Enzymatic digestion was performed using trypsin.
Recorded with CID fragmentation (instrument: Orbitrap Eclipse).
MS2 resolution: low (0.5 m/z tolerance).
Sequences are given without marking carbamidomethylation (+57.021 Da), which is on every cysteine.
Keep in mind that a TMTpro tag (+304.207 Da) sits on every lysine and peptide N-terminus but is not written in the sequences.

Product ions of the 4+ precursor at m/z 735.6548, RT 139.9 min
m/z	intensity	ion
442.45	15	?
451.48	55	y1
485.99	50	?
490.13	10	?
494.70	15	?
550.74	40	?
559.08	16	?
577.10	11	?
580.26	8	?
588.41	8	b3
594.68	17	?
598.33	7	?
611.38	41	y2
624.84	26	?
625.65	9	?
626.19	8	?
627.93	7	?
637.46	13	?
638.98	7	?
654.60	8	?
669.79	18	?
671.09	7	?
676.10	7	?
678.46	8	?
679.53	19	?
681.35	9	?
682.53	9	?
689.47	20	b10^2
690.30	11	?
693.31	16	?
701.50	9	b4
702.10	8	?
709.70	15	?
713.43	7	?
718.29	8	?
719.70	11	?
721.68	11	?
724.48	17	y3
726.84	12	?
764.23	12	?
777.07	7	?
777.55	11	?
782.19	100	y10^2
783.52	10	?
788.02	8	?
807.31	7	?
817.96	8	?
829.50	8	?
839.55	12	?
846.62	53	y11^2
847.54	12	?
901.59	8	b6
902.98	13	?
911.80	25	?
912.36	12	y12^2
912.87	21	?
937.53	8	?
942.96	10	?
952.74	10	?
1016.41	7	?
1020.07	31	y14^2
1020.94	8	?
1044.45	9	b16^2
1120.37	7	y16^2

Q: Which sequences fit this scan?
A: IAVLSLSEMEPQELELELCK
Conf.: confident

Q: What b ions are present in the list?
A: b3, b4, b6, b10 and b16.

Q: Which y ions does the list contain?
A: y1, y2, y3, y10, y11, y12, y14 and y16.

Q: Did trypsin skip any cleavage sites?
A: Zero missed sites.

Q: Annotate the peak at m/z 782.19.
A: The peak at m/z 782.19 is assigned to y10^2, which represents the last 10 residues (PQELELELCK), charge 2+.